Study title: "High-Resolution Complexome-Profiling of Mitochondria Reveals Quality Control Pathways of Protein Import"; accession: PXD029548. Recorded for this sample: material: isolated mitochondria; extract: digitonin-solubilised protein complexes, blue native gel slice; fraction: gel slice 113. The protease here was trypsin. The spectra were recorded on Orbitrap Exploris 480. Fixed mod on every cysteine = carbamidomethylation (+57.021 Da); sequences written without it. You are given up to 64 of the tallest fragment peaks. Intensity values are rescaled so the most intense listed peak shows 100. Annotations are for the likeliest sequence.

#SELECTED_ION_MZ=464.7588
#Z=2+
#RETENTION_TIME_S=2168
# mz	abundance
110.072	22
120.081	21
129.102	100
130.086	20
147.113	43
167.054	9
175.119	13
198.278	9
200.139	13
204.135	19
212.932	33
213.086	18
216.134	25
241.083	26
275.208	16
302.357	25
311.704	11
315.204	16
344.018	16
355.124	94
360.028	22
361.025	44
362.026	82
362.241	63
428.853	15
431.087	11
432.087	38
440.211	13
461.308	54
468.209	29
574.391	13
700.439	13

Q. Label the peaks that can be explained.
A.
129.102 y1-H2O
130.086 y1-NH3
147.113 y1
213.086 a2
241.083 b2
275.208 y2
315.204 int. VSK
355.124 b3
362.241 y3
440.211 a4
461.308 y4
468.209 b4
574.391 y5

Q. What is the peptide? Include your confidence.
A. (pyro)-QENLVSKK
Posterior probability: 0.99

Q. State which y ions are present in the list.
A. y1, y2, y3, y4 and y5.